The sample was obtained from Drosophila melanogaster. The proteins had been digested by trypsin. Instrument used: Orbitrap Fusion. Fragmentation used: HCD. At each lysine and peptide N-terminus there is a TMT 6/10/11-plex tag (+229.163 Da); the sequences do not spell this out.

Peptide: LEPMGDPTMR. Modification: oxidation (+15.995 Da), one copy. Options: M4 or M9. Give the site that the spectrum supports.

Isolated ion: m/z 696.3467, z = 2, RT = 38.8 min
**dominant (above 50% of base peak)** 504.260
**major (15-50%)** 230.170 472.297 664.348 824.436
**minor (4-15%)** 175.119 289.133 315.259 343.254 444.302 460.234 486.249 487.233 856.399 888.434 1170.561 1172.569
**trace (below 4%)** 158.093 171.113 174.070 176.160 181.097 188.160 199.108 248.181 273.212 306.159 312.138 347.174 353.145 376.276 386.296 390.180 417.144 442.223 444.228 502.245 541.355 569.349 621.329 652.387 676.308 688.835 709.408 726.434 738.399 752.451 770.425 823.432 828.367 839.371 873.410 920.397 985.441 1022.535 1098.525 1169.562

Ion evidence (y2 at 306.159, y4 at 504.260 and b6 at 888.434) fits M4, not M9. The modification is on M4: LEPM[+15.9949]GDPTMR.

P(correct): 0.99
Ions assigned:
504.260	y4
824.436	b6-CH4SO
472.297	b2
664.348	precursor-CH4SO++
230.170	intact tag
343.254	b1
175.119	y1
856.399	y8-CH4SO
315.259	a1
444.302	a2
487.233	y4-NH3
888.434	b6
486.249	y4-H2O
289.133	y2-NH3
985.441	y9-CH4SO
199.108	int. PT
158.093	y1-NH3
306.159	y2
676.308	y6
541.355	a3
390.180	y3-NH3
709.408	b5-CH4SO
181.097	int. PT-H2O
920.397	y8
569.349	b3
1022.535	b8-CH4SO
652.387	b4-CH4SO
171.113	int. PT-CO
417.144	int. PM[+15.9949]GD